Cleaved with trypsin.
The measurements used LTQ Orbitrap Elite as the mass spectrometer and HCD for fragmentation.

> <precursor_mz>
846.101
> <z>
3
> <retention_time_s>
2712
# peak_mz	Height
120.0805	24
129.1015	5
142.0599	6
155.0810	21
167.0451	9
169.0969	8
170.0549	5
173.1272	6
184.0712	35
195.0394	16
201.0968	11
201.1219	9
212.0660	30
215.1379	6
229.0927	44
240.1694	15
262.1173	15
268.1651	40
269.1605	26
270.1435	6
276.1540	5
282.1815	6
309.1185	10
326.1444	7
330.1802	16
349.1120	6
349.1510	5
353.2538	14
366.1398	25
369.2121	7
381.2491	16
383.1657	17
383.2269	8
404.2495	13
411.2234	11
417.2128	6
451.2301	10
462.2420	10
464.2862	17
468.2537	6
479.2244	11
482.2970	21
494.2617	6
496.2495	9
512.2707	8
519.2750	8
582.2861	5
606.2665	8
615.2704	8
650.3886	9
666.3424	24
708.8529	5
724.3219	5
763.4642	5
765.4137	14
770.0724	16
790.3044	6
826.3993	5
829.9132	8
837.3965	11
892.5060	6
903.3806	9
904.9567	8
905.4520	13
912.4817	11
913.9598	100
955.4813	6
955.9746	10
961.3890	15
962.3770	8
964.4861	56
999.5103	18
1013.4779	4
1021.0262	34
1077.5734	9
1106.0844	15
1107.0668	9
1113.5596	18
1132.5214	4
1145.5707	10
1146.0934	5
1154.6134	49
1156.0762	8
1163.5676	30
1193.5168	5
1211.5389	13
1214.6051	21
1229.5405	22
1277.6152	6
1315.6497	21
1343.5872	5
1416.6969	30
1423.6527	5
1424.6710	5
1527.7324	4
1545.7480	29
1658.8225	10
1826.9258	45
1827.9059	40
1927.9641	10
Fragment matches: [(276.1540, "y2+ +EK"), (404.2495, "y3+ +K"), (519.2750, "y4+ +D"), (666.3424, "y5+ +F"), (765.4137, "y6+ +V"), (912.4817, "y7+ +F"), (999.5103, "y8+ +S"), (1113.5596, "y9+ +N"), (1214.6051, "y10+ +T"), (1315.6497, "y11+ +T"), (1416.6969, "y12+ +T"), (708.8529, "y12++"), (1545.7480, "y13+ +E"), (1658.8225, "y14+ +L"), (829.9132, "y14++"), (1826.9258, "y16+ +PA"), (913.9598, "y16++"), (1927.9641, "y17+ +T"), (964.4861, "y17++"), (1021.0262, "y18++ +I"), (1077.5734, "y19++ +I"), (1106.0844, "y20++ +G"), (1154.6134, "y21++ +P"), (770.0724, "y21+++"), (229.0927, "b2+ +NN"), (326.1444, "b3+ +P"), (383.1657, "b4+ +G"), (496.2495, "b5+ +I"), (129.1015, "y1-H2O+"), (1527.7324, "y13-H2O+"), (904.9567, "y16-H2O++"), (905.4520, "y16-NH3++"), (955.4813, "y17-H2O++"), (955.9746, "y17-NH3++"), (1146.0934, "y21-NH3++"), (212.0660, "b2-NH3+"), (309.1185, "b3-NH3+"), (366.1398, "b4-NH3+"), (479.2244, "b5-NH3+"), (201.0968, "a2+"), (468.2537, "a5+"), (155.0810, "int. PG"), (169.0969, "int. PA"), (215.1379, "int. IT"), (268.1651, "int. PGI"), (270.1435, "int. TPA"), (282.1815, "int. PAL"), (349.1510, "int. NSF"), (381.2491, "int. PGII"), (383.2269, "int. ITPA"), (411.2234, "int. PALE"), (482.2970, "int. PGIIT"), (512.2707, "int. PALET"), (120.0805, "immonium F")]
Matches: {"NNPGIITPALETTTNSFVFDKEK": "99%"}
Calculated monoisotopic mass: 2535.2857 Da | Matched intensity: 66% | Bonds covered: 19 of 22 | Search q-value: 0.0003